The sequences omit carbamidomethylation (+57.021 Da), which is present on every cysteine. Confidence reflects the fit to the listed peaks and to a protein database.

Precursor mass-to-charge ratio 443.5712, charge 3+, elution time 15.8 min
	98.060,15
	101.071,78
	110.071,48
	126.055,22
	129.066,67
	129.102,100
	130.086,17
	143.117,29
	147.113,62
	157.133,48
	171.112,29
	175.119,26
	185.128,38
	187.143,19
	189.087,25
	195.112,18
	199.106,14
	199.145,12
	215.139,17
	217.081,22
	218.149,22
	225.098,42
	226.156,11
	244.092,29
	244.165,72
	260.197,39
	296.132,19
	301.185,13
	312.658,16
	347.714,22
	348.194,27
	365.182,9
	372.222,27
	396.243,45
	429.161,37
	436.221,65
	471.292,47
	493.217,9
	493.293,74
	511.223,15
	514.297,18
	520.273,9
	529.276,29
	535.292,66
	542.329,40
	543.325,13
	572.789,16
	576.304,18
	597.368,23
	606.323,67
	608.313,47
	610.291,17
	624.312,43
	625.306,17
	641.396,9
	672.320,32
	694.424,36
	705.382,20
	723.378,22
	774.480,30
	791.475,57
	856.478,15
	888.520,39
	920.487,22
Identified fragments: 147.113 -> y1, 218.149 -> y2, 365.182 -> y3, 436.221 -> y4, 535.292 -> y5, 606.323 -> y6, 920.487 -> y9, 529.276 -> y10^2, 572.789 -> y11^2, 608.313 -> y12^2, 185.128 -> b2, 624.312 -> b6, 312.658 -> b6^2, 723.378 -> b7, 129.102 -> y1-H2O, 130.086 -> y1-NH3, 301.185 -> y3-CH4SO, 471.292 -> y5-CH4SO, 542.329 -> y6-CH4SO, 641.396 -> y7-CH4SO, 520.273 -> y10-H2O^2, 157.133 -> a2, 244.165 -> a3, 101.071 -> immonium Q, 110.071 -> immonium H
Top hit: IASHSQVAVAM(+15.99)AK
ID confidence: almost certain
Mods: oxidation on M11
Calculated monoisotopic mass: 1327.6918 Da
Error: -0.0 ppm
Explained intensity: 49%
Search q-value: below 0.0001
Protein match: Probable enoyl-CoA hydratase, mitochondrial (A0A7M7PYG9)
Residues: 232-244
Precursor neutral mass: 1327.692 Da
Probable second peptide in the scan: GADTPPPPPKQPK [z=3] - 129.066 -> b2, 244.092 -> b3, 372.222 -> y3, 597.368 -> y5, 694.424 -> y6, 791.475 -> y7

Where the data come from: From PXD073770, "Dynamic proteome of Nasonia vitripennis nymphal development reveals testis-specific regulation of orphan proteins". Organism of origin: Nasonia vitripennis. Proteomic profiling of heads, legs and testes of Nasonia vitripennis males across four successive pupal stages (white, red-eyed white, bicolor, black nymph), with a focus on testis differentiation. Each tissue and stage was sampled as three independent pools of 64 wasps. Protease used: trypsin. Acquired on Q Exactive HF.